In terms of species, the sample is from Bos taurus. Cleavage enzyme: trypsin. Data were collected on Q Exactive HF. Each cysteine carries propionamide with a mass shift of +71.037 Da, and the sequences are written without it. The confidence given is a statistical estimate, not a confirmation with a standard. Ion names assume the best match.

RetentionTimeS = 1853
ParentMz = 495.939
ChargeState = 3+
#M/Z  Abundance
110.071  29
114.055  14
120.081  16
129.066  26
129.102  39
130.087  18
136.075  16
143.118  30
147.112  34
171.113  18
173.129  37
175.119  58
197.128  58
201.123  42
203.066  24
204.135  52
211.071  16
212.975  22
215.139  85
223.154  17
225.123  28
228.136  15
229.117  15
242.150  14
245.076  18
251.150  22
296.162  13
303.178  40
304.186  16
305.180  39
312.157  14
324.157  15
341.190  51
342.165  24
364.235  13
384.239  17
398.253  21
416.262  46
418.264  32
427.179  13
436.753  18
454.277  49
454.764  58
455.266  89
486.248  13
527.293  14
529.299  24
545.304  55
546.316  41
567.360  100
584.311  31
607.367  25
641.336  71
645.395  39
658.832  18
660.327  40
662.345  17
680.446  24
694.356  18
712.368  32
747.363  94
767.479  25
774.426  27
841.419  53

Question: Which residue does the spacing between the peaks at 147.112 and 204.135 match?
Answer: The spacing of 57.023 matches glycine (G), whose residue mass is 57.021.

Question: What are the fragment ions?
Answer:
m/z 129.102: y1-H2O
m/z 130.087: y1-NH3
m/z 147.112: y1
m/z 201.123: y4-NH3(2+)
m/z 204.135: y2
m/z 228.136: b4(2+)
m/z 305.180: y3
m/z 398.253: b3
m/z 418.264: y4
m/z 455.266: b4
m/z 529.299: y5-NH3
m/z 546.316: y5
m/z 584.311: b5
m/z 641.336: b6
m/z 645.395: y6
m/z 694.356: b7-H2O
m/z 712.368: b7
m/z 774.426: y7
m/z 841.419: b8

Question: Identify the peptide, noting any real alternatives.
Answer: RLQGEGAEVQLTGK (confidence 0.99)

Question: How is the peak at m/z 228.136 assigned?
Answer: The m/z 228.136 peak is b4(2+), meaning the first 4 residues (RLQG), charge 2+.

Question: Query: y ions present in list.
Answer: y1, y2, y3, y4, y5, y6 and y7.